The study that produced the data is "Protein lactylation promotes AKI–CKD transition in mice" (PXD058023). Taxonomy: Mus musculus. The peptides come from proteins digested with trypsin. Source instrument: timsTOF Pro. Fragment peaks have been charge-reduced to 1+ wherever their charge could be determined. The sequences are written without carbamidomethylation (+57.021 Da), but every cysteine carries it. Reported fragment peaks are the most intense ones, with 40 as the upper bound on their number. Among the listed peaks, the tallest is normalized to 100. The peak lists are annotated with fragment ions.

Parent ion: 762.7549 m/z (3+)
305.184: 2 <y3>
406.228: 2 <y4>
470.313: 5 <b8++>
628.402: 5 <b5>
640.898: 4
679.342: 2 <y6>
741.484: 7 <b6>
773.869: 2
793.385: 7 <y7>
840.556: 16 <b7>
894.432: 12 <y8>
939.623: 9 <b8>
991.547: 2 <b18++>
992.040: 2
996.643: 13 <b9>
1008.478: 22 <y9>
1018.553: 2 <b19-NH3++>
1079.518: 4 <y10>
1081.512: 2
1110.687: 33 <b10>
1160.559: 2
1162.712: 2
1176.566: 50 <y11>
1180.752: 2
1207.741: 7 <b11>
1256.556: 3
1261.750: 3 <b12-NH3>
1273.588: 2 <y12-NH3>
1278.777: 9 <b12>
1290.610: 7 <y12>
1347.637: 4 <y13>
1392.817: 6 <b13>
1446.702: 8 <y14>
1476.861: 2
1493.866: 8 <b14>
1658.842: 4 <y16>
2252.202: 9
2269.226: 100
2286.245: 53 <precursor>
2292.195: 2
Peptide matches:
1) KSVK(hib)VIVVGNPANTNCLTASK (confidence 80%)
2) K(hib)SVKVIVVGNPANTNCLTASK (confidence 10%)
The fragments leave the site open.
From protein: Malate dehydrogenase, cytoplasmic (Mdh1, P14152)
Protein positions: 122-142
Measured neutral mass: 2285.243 Da